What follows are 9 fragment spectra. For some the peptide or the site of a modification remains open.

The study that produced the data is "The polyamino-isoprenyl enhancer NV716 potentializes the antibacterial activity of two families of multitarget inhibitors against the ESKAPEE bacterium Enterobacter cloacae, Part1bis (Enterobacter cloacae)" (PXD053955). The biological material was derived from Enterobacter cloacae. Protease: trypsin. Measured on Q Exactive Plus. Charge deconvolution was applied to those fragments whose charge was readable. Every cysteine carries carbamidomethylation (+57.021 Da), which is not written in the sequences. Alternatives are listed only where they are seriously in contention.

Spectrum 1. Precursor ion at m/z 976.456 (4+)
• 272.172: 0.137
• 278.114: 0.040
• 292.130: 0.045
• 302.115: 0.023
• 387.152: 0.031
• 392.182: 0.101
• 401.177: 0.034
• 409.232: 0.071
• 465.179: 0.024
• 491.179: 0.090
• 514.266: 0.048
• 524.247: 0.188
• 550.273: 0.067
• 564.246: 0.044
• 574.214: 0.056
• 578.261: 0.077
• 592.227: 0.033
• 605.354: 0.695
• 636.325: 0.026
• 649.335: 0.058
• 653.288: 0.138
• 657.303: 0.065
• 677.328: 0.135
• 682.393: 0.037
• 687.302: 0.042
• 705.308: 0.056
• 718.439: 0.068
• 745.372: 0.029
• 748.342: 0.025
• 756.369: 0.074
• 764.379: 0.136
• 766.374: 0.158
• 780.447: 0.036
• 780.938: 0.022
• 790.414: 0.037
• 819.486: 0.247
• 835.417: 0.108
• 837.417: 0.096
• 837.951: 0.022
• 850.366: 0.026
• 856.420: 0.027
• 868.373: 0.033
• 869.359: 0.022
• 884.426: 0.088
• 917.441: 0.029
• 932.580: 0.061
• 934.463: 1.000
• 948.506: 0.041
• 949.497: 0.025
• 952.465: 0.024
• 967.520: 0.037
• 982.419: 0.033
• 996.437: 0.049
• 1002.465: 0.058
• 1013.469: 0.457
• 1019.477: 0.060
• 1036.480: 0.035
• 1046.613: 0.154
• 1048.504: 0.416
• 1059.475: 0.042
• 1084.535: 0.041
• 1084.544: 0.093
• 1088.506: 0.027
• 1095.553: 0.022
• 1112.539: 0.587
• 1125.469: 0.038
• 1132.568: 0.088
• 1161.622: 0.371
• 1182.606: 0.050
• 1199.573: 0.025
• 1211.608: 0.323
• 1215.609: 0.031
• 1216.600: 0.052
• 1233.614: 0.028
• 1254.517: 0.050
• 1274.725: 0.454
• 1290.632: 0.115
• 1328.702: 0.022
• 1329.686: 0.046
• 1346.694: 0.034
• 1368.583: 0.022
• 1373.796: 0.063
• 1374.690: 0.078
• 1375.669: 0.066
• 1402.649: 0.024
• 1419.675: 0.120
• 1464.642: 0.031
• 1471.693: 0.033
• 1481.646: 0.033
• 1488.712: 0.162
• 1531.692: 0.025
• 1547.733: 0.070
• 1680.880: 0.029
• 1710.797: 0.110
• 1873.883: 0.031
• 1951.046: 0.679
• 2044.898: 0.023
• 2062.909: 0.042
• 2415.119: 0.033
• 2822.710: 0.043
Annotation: 524.247 -> y4, 653.288 -> y5 +E, 766.374 -> y6 +L, 837.417 -> y7 +A, 934.463 -> y8 +P, 1048.504 -> y9 +N, 1290.632 -> y11 +EL, 1419.675 -> y12 +E, 1547.733 -> y13 +Q, 1710.797 -> y14 +Y, 2415.119 -> y20, 292.130 -> b3 +AYG, 657.303 -> b6 +IHD, 756.369 -> b7 +V, 884.426 -> b8 +Q, 1013.469 -> b9 +E, 1112.539 -> b10 +V, 1211.608 -> b11 +V, 1488.712 -> b13 +YN, 917.441 -> y8-NH3, 1402.649 -> y12-NH3, 996.437 -> b9-NH3, 1471.693 -> b13-NH3, 2062.909 -> b18-NH3, 1088.506 -> b19-NH3 2+, 1084.544 -> a10, 278.114 -> int. YN, 387.152 -> int. QEE, 491.179 -> int. PDYD, 592.227 -> int. PDYDT, 705.308 -> int. PDYDTL
Proposed peptide: AYGIHDVQEVVYNPDYDTLYQEELNPALEGYER - confident, 99%

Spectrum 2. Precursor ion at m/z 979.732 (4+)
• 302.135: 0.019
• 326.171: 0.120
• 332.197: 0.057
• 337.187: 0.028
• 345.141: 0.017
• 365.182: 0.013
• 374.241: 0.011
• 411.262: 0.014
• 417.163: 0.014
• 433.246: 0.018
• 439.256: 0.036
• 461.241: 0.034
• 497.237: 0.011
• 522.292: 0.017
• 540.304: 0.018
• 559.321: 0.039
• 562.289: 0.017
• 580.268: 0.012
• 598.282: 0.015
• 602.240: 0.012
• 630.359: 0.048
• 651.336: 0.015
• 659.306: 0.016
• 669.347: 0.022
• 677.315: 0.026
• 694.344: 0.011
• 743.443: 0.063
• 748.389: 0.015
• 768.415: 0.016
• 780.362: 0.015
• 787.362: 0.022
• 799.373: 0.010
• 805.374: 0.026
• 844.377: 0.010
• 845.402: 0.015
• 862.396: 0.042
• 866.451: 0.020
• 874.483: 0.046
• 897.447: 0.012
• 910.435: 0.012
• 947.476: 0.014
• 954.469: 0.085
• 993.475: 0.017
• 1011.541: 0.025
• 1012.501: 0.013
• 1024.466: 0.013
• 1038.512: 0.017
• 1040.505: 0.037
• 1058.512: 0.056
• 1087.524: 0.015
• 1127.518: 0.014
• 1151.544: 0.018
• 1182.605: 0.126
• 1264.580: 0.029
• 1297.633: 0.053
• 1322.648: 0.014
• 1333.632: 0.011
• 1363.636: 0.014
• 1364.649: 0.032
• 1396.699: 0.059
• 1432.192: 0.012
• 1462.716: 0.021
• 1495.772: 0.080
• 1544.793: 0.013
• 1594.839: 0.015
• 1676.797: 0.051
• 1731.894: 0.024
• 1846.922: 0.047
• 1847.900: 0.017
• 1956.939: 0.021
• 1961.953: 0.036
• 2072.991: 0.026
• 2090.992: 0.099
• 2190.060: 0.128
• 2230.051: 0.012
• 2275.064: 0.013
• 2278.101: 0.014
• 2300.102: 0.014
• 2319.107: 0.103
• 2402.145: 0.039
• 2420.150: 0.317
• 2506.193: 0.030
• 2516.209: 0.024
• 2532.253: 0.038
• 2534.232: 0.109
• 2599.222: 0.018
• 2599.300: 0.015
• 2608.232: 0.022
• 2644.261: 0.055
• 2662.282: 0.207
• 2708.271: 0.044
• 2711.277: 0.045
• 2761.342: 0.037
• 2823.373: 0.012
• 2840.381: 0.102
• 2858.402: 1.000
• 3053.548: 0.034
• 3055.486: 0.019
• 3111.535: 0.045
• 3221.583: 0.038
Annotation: 374.241 -> y3 +NLK, 559.321 -> y5 +GQ, 630.359 -> y6 +A, 743.443 -> y7 +L, 874.483 -> y8 +M, 1011.541 -> y9 +H, 1182.605 -> y11 +GN, 1297.633 -> y12 +D, 1396.699 -> y13 +V, 1495.772 -> y14 +V, 748.389 -> y14 2+, 1594.839 -> y15 +V, 1731.894 -> y16 +H, 866.451 -> y16 2+, 1846.922 -> y17 +D, 1961.953 -> y18 +D, 2090.992 -> y19 +E, 2190.060 -> y20 +V, 2319.107 -> y21 +E, 2420.150 -> y22 +T, 2662.282 -> y24 +EI, 2761.342 -> y25 +V, 2858.402 -> y26 +P, 3111.535 -> y29 +GPV, 332.197 -> b3 +FLA, 461.241 -> b4 +E, 562.289 -> b5 +T, 677.315 -> b6 +D, 805.374 -> b7 +Q, 862.396 -> b8 +G, 1058.512 -> b10 +PV, 2072.991 -> y19-H2O, 1151.544 -> y21-NH3 2+, 2402.145 -> y22-H2O, 2516.209 -> y23-NH3, 2644.261 -> y24-H2O, 1322.648 -> y24-H2O 2+, 2840.381 -> y26-H2O, 3221.583 -> y30-H2O, 659.306 -> b6-H2O, 787.362 -> b7-H2O, 844.377 -> b8-H2O, 1040.505 -> b10-H2O, 433.246 -> a4, 302.135 -> int. AET, 326.171 -> int. PVE, 345.141 -> int. TDQ, 417.163 -> int. AETD, 439.256 -> int. PVEI, 522.292 -> int. PVPVE, 540.304 -> int. PVEIT, 669.347 -> int. PVEITE
Proposed peptide: FLAETDQGPVPVEITEVEDDHVVVDGNHMLAGQNLK - confident, 99%

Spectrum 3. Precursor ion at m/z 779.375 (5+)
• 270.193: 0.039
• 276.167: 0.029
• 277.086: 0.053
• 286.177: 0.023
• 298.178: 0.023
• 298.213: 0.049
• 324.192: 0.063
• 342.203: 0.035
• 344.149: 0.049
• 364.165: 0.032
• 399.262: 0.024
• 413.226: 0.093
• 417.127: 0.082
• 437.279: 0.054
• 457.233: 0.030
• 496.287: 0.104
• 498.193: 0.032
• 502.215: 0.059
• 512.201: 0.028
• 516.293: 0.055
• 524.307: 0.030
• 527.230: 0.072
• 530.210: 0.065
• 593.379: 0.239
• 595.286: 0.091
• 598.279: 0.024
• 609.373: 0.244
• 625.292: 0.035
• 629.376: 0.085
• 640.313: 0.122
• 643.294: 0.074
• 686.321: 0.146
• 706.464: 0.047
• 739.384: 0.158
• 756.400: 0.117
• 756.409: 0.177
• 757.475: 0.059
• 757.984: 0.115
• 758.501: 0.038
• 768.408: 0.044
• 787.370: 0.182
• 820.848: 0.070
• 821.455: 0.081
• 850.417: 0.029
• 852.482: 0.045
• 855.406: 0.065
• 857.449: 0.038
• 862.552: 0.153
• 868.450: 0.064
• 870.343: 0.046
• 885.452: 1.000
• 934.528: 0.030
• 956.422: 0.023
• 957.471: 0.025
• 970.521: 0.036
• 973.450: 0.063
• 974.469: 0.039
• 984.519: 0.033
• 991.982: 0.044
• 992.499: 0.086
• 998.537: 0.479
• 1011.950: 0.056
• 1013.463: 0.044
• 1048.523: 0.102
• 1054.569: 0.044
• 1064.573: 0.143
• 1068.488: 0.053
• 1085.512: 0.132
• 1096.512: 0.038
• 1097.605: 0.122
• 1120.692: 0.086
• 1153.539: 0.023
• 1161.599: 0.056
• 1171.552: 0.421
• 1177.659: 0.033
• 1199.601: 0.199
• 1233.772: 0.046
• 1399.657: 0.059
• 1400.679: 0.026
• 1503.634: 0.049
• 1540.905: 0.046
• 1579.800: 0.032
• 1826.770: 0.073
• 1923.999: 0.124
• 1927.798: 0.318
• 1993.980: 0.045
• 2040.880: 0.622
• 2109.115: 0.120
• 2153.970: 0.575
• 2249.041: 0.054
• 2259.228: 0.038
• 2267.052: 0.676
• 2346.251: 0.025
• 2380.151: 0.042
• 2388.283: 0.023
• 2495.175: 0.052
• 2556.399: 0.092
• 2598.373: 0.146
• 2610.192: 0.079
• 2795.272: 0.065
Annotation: 276.167 -> y2 +TR, 413.226 -> y3 +H, 686.321 -> y6 +GTD, 787.370 -> y7 +T, 973.450 -> y8 +W, 1171.552 -> y10 +PT, 1503.634 -> y13 +GCD, 820.848 -> y14 2+ +H, 1927.798 -> y17 +TAD, 2040.880 -> y18 +L, 2153.970 -> y19 +I, 2267.052 -> y20 +L, 2380.151 -> y21 +I, 2495.175 -> y22 +D, 2610.192 -> y23 +D, 270.193 -> b2 +RL, 496.287 -> b4 +PE, 609.373 -> b5 +L, 756.409 -> b6 +M[+15.9949], 885.452 -> b7 +E, 998.537 -> b8 +L, 1097.605 -> b9 +V, 956.422 -> y8-NH3, 1153.539 -> y10-H2O, 1011.950 -> y18-H2O 2+, 1068.488 -> y19-H2O 2+, 2249.041 -> y20-H2O, 739.384 -> b6-NH3, 821.455 -> b7-CH4SO, 277.086 -> int. M[+15.9949]E, 286.177 -> int. LTA, 324.192 -> int. ELV-H2O, 342.203 -> int. ELV, 399.262 -> int. ILTA, 417.127 -> int. GEDD, 457.233 -> int. DDIL
Proposed peptide: RLPELM[+15.9949]ELVGEDDILILTADHGCDPTWTGTDHTR - confident, 99%

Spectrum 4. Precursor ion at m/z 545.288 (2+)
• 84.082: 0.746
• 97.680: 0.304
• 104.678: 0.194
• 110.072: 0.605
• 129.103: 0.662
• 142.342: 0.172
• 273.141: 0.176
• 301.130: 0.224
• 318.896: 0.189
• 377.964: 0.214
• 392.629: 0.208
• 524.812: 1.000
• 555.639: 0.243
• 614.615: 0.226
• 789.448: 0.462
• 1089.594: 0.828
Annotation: 789.448 -> y8, 301.130 -> b2 +YH, 129.103 -> y1-H2O, 84.082 -> immonium K-NH3, 110.072 -> immonium H
Proposed peptide: YHKSADGIAK - tentative, 60%

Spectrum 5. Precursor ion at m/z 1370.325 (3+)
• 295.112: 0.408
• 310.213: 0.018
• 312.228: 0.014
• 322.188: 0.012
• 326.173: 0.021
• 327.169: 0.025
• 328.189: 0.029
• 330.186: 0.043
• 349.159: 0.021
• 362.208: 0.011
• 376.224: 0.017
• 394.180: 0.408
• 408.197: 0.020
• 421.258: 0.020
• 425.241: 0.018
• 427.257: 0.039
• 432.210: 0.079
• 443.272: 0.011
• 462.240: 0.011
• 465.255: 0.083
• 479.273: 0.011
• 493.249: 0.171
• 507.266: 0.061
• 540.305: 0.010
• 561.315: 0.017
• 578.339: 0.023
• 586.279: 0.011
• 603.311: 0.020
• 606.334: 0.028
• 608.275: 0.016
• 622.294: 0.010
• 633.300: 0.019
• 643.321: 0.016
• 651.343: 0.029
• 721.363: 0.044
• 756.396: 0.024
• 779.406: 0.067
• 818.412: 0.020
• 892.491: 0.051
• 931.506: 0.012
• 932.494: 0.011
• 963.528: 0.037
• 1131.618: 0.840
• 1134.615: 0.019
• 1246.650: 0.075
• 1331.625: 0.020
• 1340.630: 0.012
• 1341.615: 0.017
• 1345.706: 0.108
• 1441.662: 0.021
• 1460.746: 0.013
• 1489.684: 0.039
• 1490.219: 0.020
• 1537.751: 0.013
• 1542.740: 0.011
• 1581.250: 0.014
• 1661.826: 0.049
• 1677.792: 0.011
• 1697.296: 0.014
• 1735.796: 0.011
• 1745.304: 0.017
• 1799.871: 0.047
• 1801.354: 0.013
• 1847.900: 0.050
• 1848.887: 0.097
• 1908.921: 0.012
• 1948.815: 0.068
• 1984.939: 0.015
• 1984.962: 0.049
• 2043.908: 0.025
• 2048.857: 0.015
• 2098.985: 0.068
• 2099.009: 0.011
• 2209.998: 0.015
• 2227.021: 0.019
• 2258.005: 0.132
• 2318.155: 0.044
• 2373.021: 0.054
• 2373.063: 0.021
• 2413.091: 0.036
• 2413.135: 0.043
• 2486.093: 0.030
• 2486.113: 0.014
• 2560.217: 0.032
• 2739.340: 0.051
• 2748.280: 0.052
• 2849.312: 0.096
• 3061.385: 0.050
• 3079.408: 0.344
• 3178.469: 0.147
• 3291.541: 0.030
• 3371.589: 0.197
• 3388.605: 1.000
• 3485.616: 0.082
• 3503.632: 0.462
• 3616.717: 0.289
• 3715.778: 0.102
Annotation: 322.188 -> y2 +FR, 421.258 -> y3 +V, 651.343 -> y5 +TE, 326.173 -> y5 2+, 779.406 -> y6 +Q, 892.491 -> y7 +I, 963.528 -> y8 +A, 1246.650 -> y11 +DPA, 1345.706 -> y12 +V, 1460.746 -> y13 +D, 1661.826 -> y15 +SN, 1847.900 -> y17 +GE, 1984.939 -> y18 +H, 2098.985 -> y19 +N, 2227.021 -> y20 +Q, 2413.135 -> y21 +W, 2560.217 -> y22 +F, 2748.280 -> y24 +ST, 2849.312 -> y25 +T, 3079.408 -> y27 +TE, 3178.469 -> y28 +V, 3291.541 -> y29 +L, 3388.605 -> y30 +P, 3503.632 -> y31 +D, 3616.717 -> y32 +I, 3715.778 -> y33 +V, 295.112 -> b2 +YM, 394.180 -> b3 +V, 493.249 -> b4 +V, 606.334 -> b5 +I, 721.363 -> b6 +D, 818.412 -> b7 +P, 931.506 -> b8 +L, 1131.618 -> b10 +VT, 1489.684 -> b26 2+, 2209.998 -> y20-NH3, 3061.385 -> y27-H2O, 1581.250 -> y28-NH3 2+, 3371.589 -> y30-NH3, 3485.616 -> y31-H2O, 1799.871 -> y32-H2O 2+, 465.255 -> a4, 578.339 -> a5, 310.213 -> int. PLV, 312.228 -> int. VVI, 328.189 -> int. VID, 330.186 -> int. MVV, 425.241 -> int. VIDP, 427.257 -> int. VVID, 443.272 -> int. MVVI, 540.305 -> int. PLVTE
Proposed peptide: YMVVIDPLVTETSTFWQNHGESNDVDPAAIQTEVFR - confident, 99%

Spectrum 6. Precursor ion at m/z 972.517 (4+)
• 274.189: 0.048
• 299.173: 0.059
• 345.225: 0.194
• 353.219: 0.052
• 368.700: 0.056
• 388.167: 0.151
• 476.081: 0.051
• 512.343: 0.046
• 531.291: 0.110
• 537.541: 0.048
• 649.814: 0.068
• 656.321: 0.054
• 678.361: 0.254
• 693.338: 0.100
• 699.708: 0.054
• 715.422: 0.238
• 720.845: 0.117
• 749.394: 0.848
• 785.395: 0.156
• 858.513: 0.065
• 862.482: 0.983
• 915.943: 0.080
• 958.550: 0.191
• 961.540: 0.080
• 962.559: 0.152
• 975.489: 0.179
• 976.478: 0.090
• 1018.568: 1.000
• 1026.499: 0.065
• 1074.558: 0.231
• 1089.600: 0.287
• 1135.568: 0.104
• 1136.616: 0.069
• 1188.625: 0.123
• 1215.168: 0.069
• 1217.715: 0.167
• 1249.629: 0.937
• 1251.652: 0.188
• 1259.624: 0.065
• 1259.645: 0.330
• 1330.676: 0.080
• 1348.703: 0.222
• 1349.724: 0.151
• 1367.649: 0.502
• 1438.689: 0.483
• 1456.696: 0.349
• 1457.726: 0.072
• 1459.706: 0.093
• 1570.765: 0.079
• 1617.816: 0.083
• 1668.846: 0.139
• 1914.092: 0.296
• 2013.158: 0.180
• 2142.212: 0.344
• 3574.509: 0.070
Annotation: 715.422 -> y6, 1217.715 -> y11, 1914.092 -> y18, 2013.158 -> y19 +V, 2142.212 -> y20 +E, 975.489 -> b9, 1074.558 -> b10 +V, 1259.645 -> b12 +NA, 1330.676 -> b13 +A, 1459.706 -> b14 +E, 1617.816 -> b16 +SA
Proposed peptide: VAALRDEYGVNAAESAQEVAQVADIVFGAVKPNIMIK - fairly confident, 90%

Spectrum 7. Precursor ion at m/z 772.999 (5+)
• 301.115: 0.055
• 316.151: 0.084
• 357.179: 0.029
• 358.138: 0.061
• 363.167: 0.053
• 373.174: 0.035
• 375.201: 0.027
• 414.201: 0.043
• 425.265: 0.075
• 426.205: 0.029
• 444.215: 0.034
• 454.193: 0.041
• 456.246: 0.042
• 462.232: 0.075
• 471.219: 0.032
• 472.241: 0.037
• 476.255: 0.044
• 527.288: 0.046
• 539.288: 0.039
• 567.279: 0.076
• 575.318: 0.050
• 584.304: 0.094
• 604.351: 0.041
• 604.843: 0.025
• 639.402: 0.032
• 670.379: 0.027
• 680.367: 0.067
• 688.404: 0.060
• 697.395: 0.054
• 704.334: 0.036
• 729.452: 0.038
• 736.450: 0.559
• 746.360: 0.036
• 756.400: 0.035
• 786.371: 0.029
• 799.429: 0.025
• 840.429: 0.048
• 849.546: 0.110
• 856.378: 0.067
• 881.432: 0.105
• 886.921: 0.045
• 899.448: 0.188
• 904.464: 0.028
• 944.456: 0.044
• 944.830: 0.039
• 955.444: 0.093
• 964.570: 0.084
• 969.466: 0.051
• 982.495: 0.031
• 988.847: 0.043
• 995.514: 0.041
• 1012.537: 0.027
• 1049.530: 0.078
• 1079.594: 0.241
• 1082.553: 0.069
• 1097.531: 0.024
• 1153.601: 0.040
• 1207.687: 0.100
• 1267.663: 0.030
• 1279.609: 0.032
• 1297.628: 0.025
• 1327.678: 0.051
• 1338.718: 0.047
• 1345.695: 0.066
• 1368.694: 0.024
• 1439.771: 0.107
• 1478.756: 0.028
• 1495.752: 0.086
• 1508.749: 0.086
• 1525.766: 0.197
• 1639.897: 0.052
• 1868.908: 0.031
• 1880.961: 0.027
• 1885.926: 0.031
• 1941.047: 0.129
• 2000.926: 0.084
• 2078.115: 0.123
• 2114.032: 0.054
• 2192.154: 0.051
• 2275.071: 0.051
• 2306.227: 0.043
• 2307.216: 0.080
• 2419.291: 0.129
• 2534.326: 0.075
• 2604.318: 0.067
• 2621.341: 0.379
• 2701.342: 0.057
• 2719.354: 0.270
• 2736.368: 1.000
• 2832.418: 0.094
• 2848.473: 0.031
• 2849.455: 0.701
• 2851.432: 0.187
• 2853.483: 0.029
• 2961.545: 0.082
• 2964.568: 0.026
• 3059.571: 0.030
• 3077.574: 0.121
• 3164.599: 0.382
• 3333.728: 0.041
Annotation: 425.265 -> y3 +HIR, 639.402 -> y5 +TI, 736.450 -> y6 +P, 849.546 -> y7 +I, 964.570 -> y8 +D, 1079.594 -> y9 +D, 1207.687 -> y10 +K, 604.351 -> y10 2+, 1338.718 -> y11 +M, 1439.771 -> y12 +T, 1639.897 -> y14 +SL, 1941.047 -> y17 +STI, 2078.115 -> y18 +H, 2192.154 -> y19 +N, 2306.227 -> y20 +N, 1153.601 -> y20 2+, 2419.291 -> y21 +L, 2534.326 -> y22 +D, 1267.663 -> y22 2+, 2621.341 -> y23 +S, 2736.368 -> y24 +D, 1368.694 -> y24 2+, 2849.455 -> y25 +L, 3077.574 -> y27 +DI, 3164.599 -> y28 +S, 456.246 -> b4, 527.288 -> b5 +A, 584.304 -> b6 +G, 697.395 -> b7 +I, 899.448 -> b9 +SD, 1012.537 -> b10 +I, 1327.678 -> b13 +LDS, 2604.318 -> y23-NH3, 2719.354 -> y24-NH3, 2832.418 -> y25-NH3, 3059.571 -> y27-H2O, 567.279 -> b6-NH3, 680.367 -> b7-NH3, 881.432 -> b9-H2O, 995.514 -> b10-NH3, 301.115 -> int. NDA, 316.151 -> int. ISD, 357.179 -> int. DAGI, 358.138 -> int. NDAG, 373.174 -> int. GISD, 414.201 -> int. LNDA, 472.241 -> int. KDDI, 2307.216 -> y20 M+1
Proposed peptide: LLNDAGISDILDSDLNNHSTISLTMKDDIPTIHIR - confident, 99%

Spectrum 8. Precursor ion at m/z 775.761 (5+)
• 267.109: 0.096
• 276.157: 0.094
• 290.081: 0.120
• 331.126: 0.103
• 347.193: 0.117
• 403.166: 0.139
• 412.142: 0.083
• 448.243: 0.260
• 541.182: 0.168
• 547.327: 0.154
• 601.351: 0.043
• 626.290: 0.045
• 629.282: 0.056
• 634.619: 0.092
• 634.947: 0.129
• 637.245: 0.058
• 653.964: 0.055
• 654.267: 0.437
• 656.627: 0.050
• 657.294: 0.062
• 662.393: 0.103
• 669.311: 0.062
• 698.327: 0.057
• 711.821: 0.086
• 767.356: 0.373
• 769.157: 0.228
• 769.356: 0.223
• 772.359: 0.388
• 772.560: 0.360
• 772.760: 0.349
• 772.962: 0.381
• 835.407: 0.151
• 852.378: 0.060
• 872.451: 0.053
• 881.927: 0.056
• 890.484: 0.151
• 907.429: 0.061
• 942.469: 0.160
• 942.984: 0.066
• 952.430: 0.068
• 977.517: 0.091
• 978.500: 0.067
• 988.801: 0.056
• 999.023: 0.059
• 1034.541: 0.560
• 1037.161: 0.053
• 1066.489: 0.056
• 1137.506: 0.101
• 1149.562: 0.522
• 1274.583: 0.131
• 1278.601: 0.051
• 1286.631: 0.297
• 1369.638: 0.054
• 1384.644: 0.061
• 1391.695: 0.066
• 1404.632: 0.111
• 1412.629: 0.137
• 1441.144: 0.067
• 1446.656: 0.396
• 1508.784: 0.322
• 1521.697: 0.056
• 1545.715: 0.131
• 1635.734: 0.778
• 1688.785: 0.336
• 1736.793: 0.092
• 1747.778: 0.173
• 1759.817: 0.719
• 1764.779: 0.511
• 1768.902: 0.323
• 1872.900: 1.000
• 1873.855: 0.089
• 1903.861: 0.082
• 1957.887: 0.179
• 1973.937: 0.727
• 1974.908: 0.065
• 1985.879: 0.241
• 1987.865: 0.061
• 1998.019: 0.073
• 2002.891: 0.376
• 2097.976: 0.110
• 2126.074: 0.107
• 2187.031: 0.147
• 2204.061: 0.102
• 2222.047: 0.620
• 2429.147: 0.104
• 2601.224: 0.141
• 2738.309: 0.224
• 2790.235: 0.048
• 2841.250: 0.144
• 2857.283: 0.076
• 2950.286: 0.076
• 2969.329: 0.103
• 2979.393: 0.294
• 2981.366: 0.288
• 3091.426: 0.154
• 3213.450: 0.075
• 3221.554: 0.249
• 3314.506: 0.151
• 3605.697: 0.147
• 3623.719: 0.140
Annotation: 276.157 -> y2 +EK, 347.193 -> y3 +A, 448.243 -> y4 +T, 890.484 -> y8, 977.517 -> y9 +S, 1034.541 -> y10 +G, 1149.562 -> y11 +D, 1286.631 -> y12 +H, 1446.656 -> y13 +C, 1688.785 -> y15 +LE, 1759.817 -> y16 +A, 1872.900 -> y17 +L, 1973.937 -> y18 +T, 2601.224 -> y23, 2738.309 -> y24 +H, 1369.638 -> y24 2+, 3221.554 -> y29, 3623.719 -> y32 +CEI, 412.142 -> b3 +NHC, 541.182 -> b4 +E, 654.267 -> b5 +I, 767.356 -> b6 +L, 952.430 -> b8 +QG, 1066.489 -> b9 +N, 1137.506 -> b10 +A, 1274.583 -> b11 +H, 1635.734 -> b14 +FVD, 1764.779 -> b15 +E, 634.619 -> b16 3+ +H, 2002.891 -> b17 +T, 2187.031 -> b19 +LA, 2429.147 -> b21 +LE, 2841.250 -> b24 +CHD, 3213.450 -> b28, 3314.506 -> b29 +T, 2222.047 -> y20-H2O, 3091.426 -> y28-NH3, 1545.715 -> y28-H2O 2+, 3605.697 -> y32-H2O, 637.245 -> b5-NH3, 629.282 -> b11-NH3 2+, 1404.632 -> b12-NH3, 1747.778 -> b15-NH3, 1985.879 -> b17-NH3, 2097.976 -> b18-H2O, 1412.629 -> b24-NH3 2+, 1441.144 -> b25-NH3 2+, 1736.793 -> a15, 772.359 -> p-NH3 5+, 267.109 -> int. EH, 290.081 -> int. CE, 403.166 -> int. CEI, 772.560 -> p-NH3 5+ M+1, 772.760 -> p-NH3 5+ M+2, 772.962 -> p-NH3 5+ M+3
Proposed peptide: NHCEILQGNAHFVDEHTLALECHDGSVETITAEK - tentative, 50%; else NHCEILQGNAHFVDEHTLALECHDGSVETLTAEK - tentative, 50%
I/L variants: identical fragment masses.

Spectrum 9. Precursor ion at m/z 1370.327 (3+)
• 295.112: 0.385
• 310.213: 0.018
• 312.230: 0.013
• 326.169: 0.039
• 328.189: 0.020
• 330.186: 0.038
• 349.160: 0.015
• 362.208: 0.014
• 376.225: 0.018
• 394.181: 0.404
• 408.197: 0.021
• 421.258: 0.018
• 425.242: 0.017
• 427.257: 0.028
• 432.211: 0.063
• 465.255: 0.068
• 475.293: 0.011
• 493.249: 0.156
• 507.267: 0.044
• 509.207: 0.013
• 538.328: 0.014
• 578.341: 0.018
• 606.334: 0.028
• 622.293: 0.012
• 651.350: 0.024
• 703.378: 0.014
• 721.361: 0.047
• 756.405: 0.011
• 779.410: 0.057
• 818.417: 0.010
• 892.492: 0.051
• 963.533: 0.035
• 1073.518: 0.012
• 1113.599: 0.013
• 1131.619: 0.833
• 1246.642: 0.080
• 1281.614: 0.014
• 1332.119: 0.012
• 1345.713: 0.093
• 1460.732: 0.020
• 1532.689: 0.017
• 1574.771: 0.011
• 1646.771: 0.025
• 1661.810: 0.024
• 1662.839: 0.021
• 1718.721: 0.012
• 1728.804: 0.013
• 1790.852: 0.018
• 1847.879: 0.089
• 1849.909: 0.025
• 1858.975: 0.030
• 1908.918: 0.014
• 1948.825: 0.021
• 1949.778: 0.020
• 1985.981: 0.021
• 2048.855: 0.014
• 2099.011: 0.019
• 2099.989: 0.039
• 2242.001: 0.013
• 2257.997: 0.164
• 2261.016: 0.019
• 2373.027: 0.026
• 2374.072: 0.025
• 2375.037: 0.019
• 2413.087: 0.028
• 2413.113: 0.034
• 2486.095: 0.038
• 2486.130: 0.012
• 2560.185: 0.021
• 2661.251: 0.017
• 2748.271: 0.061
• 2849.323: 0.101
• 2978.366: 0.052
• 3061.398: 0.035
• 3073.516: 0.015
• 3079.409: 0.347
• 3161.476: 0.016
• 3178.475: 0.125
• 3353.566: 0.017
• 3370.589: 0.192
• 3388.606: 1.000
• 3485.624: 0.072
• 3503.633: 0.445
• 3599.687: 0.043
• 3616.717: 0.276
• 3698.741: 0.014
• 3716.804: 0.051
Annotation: 421.258 -> y3 +VFR, 651.350 -> y5 +TE, 779.410 -> y6 +Q, 892.492 -> y7 +I, 963.533 -> y8 +A, 1246.642 -> y11 +DPA, 1345.713 -> y12 +V, 1460.732 -> y13 +D, 1574.771 -> y14 +N, 1661.810 -> y15 +S, 1790.852 -> y16 +E, 1847.879 -> y17 +G, 2099.011 -> y19 +NH, 2413.113 -> y21 +WQ, 2560.185 -> y22 +F, 2661.251 -> y23 +T, 2748.271 -> y24 +S, 2849.323 -> y25 +T, 3079.409 -> y27 +TE, 3178.475 -> y28 +V, 3388.606 -> y30 +PL, 3503.633 -> y31 +D, 3616.717 -> y32 +I, 295.112 -> b2 +YM, 394.181 -> b3 +V, 493.249 -> b4 +V, 606.334 -> b5 +I, 721.361 -> b6 +D, 818.417 -> b7 +P, 1131.619 -> b10 +LVT, 2978.366 -> b26, 3061.398 -> y27-H2O, 3161.476 -> y28-NH3, 3370.589 -> y30-H2O, 3485.624 -> y31-H2O, 3599.687 -> y32-NH3, 3698.741 -> y33-NH3, 1849.909 -> y33-NH3 2+, 1113.599 -> b10-H2O, 465.255 -> a4, 578.341 -> a5, 310.213 -> int. PLV, 312.230 -> int. VVI, 326.169 -> int. IDP, 328.189 -> int. VID, 330.186 -> int. MVV, 425.242 -> int. VIDP, 427.257 -> int. VVID
Proposed peptide: YMVVIDPLVTETSTFWQNHGESNDVDPAAIQTEVFR - confident, 99%